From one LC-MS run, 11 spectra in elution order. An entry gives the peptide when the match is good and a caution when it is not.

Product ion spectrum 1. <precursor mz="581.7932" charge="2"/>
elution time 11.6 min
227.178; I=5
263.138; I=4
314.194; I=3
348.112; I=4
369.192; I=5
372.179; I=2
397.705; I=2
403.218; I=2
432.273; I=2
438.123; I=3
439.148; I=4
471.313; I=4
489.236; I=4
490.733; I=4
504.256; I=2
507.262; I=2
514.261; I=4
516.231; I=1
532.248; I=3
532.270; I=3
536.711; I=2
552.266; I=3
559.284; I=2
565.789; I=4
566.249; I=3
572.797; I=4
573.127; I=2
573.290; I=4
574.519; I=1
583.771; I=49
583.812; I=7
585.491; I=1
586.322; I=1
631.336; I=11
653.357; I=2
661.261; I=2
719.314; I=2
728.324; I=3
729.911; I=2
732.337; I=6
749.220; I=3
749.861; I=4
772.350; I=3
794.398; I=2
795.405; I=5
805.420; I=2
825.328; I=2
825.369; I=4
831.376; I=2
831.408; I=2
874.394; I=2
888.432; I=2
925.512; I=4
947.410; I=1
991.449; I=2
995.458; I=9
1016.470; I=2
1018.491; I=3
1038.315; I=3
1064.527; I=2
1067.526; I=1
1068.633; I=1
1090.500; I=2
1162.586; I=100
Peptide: RPDYEAVGQK
P(correct): 60%
Competing matches: something unlisted (40%)
Assigned peaks:
b_3	369.192
y_7^2	397.705
a_4	504.256
b_4	532.248
precursor-18^2	572.797
precursor-17^2	573.290
y_6	631.336
b_6	732.337
y_7	794.398
b_7	831.408
b_8	888.432
b_9	1016.470
precursor	1162.586

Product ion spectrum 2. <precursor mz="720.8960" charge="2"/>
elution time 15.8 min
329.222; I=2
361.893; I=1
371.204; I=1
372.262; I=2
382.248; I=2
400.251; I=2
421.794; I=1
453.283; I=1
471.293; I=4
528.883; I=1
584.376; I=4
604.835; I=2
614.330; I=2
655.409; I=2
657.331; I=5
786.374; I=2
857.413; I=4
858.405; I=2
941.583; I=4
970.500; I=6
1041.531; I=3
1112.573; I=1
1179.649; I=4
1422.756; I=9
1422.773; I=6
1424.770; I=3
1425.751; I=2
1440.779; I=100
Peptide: KSLAALAEANTHSK
P(correct): 99%
Competing matches: none found
Organism: Caulobacter vibrioides; Peptide ends: one end was not made by the enzyme
Assigned peaks:
b_3	329.222
y_3	371.204
a_4	372.262
b_4-18	382.248
b_4	400.251
b_5-18	453.283
b_5	471.293
b_6	584.376
b_7	655.409
y_6	657.331
y_7	786.374
y_8	857.413
y_9	970.500
y_10	1041.531
y_11	1112.573
precursor	1440.779

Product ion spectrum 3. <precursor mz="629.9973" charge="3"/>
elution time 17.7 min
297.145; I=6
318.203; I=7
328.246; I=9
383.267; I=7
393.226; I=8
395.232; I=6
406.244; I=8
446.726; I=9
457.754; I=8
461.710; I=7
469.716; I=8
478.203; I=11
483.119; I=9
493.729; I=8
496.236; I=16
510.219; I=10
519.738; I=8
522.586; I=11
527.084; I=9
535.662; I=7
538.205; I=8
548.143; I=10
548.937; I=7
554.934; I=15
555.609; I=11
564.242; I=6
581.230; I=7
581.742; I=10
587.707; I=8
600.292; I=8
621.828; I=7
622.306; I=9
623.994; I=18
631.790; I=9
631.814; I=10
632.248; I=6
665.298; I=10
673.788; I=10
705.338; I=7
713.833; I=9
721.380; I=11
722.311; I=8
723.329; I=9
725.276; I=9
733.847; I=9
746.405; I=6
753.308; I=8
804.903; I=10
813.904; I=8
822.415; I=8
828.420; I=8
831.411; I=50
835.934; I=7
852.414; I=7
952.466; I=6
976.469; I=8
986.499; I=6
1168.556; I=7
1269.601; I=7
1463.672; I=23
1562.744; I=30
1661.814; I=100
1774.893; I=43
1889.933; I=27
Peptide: IIVVGHTDTSGSPKYN(deam)AK
P(correct): 95%
Competing matches: none found
Organism: Caulobacter vibrioides
Assigned peaks:
internal VVGH	393.226
y_4	496.236
precursor-18^3	623.994
y_6	721.380
y_14-18^2	723.329
y_16-18^2	822.415
y_16^2	831.411
b_16^2	835.934
y_9	952.466
y_11	1168.556
y_12	1269.601
y_14	1463.672
y_15	1562.744
y_16	1661.814
y_17	1774.893

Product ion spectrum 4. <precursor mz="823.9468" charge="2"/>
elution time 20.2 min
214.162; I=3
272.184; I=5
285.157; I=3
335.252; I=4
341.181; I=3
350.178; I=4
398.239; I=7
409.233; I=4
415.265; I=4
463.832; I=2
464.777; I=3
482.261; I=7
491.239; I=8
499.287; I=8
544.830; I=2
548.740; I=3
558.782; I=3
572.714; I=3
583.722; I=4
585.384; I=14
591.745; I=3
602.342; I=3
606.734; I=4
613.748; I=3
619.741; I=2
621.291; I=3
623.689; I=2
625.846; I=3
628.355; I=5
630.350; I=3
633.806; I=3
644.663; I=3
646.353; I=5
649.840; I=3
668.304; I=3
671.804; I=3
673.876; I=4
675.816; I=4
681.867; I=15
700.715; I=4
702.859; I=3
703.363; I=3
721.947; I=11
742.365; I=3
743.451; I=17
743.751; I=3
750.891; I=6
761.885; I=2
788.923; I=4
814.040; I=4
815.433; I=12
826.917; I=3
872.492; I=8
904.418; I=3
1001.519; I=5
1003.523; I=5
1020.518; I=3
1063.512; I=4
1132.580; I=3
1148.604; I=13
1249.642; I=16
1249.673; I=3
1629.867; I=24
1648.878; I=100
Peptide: ANVLTFEEGTPK(cam)RK
P(correct): 70%
Competing matches: something unlisted (30%)
Assigned peaks:
b_3	285.157
b_4	398.239
b_5-17	482.261
b_5	499.287
y_4	585.384
b_6	646.353
y_11^2	681.867
y_6	743.451
b_13^2	750.891
precursor-17^2	815.433
y_7	872.492
y_9	1148.604
y_10	1249.642

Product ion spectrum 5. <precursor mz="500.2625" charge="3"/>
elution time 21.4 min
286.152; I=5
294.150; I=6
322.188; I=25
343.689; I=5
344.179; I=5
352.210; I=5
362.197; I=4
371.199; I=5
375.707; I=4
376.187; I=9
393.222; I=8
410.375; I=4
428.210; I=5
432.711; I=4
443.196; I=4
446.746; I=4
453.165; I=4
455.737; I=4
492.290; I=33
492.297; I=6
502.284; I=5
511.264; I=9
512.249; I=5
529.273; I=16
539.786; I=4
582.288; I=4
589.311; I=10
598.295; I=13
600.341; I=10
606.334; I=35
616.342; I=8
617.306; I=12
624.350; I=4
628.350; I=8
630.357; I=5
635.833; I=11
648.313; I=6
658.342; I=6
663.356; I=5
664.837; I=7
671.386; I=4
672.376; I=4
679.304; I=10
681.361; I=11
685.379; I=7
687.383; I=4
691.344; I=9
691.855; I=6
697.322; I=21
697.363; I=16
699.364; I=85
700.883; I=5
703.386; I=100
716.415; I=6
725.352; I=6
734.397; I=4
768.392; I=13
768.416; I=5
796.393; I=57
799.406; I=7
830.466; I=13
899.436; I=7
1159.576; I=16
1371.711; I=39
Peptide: TRSPSVAN(-nh3)PNVAFR
P(correct): 75%
Competing matches: something unlisted (25%)
Assigned peaks:
y_2	322.188
y_6-17^2	343.689
y_3	393.222
y_4	492.290
b_5-18	511.264
b_5-17	512.249
b_5	529.273
a_6	600.341
y_5	606.334
b_6	628.350
b_7-18	681.361
y_13^2	699.364
y_6	703.386
b_8	796.393
b_12-18	1159.576

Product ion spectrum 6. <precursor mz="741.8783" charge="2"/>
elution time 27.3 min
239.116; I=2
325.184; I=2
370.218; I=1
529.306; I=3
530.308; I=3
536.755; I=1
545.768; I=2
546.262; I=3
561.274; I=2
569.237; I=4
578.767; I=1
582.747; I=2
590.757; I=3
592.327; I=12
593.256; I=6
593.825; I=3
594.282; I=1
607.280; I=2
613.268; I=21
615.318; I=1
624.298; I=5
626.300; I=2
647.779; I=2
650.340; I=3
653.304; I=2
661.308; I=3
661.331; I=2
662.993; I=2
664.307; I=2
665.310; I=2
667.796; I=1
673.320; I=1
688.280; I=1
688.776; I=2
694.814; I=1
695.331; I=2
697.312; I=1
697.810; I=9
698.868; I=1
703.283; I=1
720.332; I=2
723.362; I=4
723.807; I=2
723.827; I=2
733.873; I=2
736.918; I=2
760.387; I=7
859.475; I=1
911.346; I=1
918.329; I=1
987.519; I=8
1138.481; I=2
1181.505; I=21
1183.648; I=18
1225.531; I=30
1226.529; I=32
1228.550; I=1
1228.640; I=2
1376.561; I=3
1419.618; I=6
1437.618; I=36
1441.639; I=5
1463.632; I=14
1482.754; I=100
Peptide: SPDPVQVVTAEQGR
P(correct): 75%
Competing matches: something unlisted (25%)
Assigned peaks:
y_11^2	592.327
b_6-17	607.280
b_6	624.298
y_6	661.331
b_7	723.362
y_7	760.387
y_8	859.475
y_9	987.519
y_11	1183.648
precursor	1482.754

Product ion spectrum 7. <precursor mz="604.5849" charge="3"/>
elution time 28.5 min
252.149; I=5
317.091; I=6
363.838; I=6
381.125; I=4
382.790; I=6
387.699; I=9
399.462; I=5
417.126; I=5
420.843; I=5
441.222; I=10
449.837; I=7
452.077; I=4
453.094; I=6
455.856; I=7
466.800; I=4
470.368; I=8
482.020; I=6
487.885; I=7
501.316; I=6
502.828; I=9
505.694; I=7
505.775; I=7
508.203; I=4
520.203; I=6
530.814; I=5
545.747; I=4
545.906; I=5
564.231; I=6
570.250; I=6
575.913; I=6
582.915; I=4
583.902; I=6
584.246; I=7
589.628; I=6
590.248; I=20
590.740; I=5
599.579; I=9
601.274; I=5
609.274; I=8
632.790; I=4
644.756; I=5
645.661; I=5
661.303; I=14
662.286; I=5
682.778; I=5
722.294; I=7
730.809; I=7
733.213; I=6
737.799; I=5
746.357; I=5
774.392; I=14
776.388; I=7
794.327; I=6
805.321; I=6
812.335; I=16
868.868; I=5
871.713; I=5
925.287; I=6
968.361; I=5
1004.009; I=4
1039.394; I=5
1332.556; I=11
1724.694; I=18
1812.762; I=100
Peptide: STYQDEYILGYEHR plus a calcium ion in place of two protons (+37.947 Da), site not determined
P(correct): 90%
Competing matches: none found
Organism: Caulobacter vibrioides
Assigned peaks:
y_6^2	387.699
y_3	441.222
internal TYQD	508.203
y_9^2	609.274
y_5	661.303
y_11-17^2	722.294
y_11^2	730.809
y_6	774.392
y_12^2	812.335
b_7	925.287
y_10	1332.556
y_13	1724.694

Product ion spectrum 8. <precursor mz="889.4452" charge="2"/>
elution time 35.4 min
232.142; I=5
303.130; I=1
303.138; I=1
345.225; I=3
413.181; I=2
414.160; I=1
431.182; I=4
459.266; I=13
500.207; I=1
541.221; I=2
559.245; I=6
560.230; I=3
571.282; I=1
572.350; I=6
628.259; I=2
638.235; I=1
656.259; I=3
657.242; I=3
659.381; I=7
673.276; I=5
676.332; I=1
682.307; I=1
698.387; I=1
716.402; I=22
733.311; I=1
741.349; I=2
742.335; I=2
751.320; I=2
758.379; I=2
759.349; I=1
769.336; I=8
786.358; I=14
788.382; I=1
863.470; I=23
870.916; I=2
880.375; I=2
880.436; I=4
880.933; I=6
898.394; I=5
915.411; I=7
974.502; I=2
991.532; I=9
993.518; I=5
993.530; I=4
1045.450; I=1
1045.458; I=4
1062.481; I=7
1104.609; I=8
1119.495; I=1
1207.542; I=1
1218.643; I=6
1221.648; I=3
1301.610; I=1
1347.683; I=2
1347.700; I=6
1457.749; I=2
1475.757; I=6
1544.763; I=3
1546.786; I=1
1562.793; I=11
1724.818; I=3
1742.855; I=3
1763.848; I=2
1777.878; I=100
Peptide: SQSQQ(deam)NIQFGSLNIGR
P(correct): 95%
Competing matches: none found
Organism: Caulobacter vibrioides
Assigned peaks:
y_2	232.142
b_3	303.130
y_3	345.225
b_4-18	413.181
b_4-17	414.160
b_4	431.182
y_4	459.266
b_5	560.230
y_5	572.350
b_6-18	656.259
b_6-17	657.242
y_6	659.381
y_7-18	698.387
y_7	716.402
b_7-18	769.336
y_8	863.470
precursor-18^2	880.436
precursor-17^2	880.933
b_8-17	898.394
b_8	915.411
y_9-17	974.502
y_9	991.532
b_9-17	1045.458
b_9	1062.481
y_10	1104.609
b_10	1119.495
y_11	1218.643
b_12-18	1301.610
y_12	1347.700
y_13-18	1457.749
y_13	1475.757
y_14-18	1544.763
y_14	1562.793
precursor	1777.878

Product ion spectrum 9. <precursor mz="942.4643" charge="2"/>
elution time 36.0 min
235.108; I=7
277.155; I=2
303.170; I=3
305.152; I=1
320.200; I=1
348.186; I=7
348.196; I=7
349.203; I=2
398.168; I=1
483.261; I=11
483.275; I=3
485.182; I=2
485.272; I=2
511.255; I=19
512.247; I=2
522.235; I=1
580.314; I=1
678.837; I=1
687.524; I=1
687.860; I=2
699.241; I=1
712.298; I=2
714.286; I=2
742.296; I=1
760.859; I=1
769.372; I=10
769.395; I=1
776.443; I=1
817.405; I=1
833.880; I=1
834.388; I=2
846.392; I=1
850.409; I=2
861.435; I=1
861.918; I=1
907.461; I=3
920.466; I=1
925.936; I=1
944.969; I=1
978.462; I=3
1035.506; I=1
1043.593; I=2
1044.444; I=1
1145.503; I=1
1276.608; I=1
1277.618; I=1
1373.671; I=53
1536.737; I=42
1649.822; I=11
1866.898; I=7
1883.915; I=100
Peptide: YAIYPNQQMDSELIAK
P(correct): 90%
Competing matches: none found
Organism: Caulobacter vibrioides; Peptide ends: one end was not made by the enzyme
Assigned peaks:
b_2	235.108
internal IY	277.155
a_3	320.200
b_3	348.196
a_4	483.261
b_4	511.255
internal PNQQMD	714.286
b_7	850.409
b_8	978.462
y_11	1276.608
y_11 iso1	1277.618
y_12	1373.671
y_13	1536.737
y_14	1649.822
precursor	1883.915

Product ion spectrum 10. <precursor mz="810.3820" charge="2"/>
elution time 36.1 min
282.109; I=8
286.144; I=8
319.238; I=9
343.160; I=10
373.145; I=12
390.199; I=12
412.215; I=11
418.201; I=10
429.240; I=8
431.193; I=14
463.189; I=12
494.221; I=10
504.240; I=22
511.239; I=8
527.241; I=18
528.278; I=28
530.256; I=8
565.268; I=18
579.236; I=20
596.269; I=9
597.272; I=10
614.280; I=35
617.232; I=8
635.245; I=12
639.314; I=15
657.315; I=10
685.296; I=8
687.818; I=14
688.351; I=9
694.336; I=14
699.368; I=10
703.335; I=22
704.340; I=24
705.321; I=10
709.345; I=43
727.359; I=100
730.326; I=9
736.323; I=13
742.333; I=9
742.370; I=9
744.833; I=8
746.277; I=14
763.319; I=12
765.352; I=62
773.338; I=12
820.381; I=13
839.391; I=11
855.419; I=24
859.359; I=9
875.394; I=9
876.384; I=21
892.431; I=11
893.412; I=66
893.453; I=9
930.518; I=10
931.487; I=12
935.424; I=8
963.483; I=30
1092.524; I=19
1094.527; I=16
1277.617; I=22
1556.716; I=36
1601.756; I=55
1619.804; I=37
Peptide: LNDPSSIQGGFNSGNL
P(correct): 90%
Competing matches: none found
Organism: Caulobacter vibrioides; Peptide ends: one end was not made by the enzyme
Assigned peaks:
y_3-17	286.144
b_3	343.160
internal NSGN	373.145
y_4	390.199
y_5	504.240
b_5	527.241
b_6-18	596.269
b_6	614.280
a_7	699.368
b_7-18	709.345
b_7	727.359
y_8	765.352
b_8	855.419
y_9-18	875.394
y_9-17	876.384
y_9	893.412
y_13	1277.617

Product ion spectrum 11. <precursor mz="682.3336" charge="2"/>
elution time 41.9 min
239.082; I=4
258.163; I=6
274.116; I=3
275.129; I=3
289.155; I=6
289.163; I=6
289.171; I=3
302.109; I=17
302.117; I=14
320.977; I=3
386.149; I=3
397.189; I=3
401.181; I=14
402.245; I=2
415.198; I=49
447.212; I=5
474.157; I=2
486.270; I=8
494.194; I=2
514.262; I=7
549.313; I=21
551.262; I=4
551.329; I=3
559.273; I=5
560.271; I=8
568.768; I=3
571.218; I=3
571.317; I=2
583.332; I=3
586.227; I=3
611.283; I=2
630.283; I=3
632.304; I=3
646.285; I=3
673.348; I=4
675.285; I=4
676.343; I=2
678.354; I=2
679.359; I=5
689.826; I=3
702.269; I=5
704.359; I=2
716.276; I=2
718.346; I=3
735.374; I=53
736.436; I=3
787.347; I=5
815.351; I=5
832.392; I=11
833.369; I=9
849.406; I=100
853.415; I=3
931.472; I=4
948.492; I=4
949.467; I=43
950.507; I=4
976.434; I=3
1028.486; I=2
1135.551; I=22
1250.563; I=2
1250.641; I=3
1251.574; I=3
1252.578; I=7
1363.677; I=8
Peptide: IDWVDGQ(deam)FLNR
P(correct): 99%
Competing matches: none found
Organism: Caulobacter vibrioides
Assigned peaks:
y_2	289.163
b_3-18	397.189
internal DWV	401.181
y_3	402.245
b_3	415.198
a_4	486.270
b_4	514.262
y_4	549.313
y_9-18^2	559.273
b_5-18	611.283
y_5	678.354
y_6-17	718.346
y_6	735.374
b_7	815.351
y_7-18	832.392
y_7-17	833.369
y_8-18	931.472
y_8	949.467
y_9	1135.551
y_10	1250.563
y_10 iso1	1251.574

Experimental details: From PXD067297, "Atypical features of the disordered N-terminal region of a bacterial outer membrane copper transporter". Organism(s): Caulobacter vibrioides NA1000. Sample details: strain: NA1000; medium: PYE. Enzymatic digestion was performed using trypsin. The measurements were made on timsTOF Pro.